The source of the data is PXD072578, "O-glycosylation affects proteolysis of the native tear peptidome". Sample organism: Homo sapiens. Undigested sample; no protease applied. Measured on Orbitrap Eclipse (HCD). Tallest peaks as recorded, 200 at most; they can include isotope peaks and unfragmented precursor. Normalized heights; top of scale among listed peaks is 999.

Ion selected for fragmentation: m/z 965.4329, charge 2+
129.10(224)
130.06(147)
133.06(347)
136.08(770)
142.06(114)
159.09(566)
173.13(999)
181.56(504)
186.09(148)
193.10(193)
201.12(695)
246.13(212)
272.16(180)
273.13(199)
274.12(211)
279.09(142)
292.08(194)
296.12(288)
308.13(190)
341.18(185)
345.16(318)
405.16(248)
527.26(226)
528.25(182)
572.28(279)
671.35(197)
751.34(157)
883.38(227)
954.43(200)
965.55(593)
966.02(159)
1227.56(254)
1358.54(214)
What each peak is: 133.06 -> y1 +N | 296.12 -> y2 +Y | 883.38 -> y7 | 954.43 -> y8 +A | 1227.56 -> y10 +C[Carbamidomethyl]L | 201.12 -> b2 +SL | 272.16 -> b3 +A | 572.28 -> b5 +NW | 279.09 -> y2-17 | 173.13 -> a2 | 186.09 -> int(AN) | 246.13 -> int(C[Carbamidomethyl]L-28) | 274.12 -> int(C[Carbamidomethyl]L) | 292.08 -> int(MC[Carbamidomethyl]) | 308.13 -> int(SGY) | 345.16 -> int(C[Carbamidomethyl]LA) | 405.16 -> int(MC[Carbamidomethyl]L) | 136.08 -> immonium Y | 159.09 -> immonium W
Possible peptides:
1) SLANWMC[Carbamidomethyl]LAKWESGYN (99%)
Calculated monoisotopic mass: 1928.8549 Da
Intensity explained: 66%
Cleavages seen: 8 of 15
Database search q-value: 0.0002
Protein match: Lysozyme C (LYZ, P61626)
Protein positions: 42-57
Organism: Homo sapiens
Neutral mass: 1928.851 Da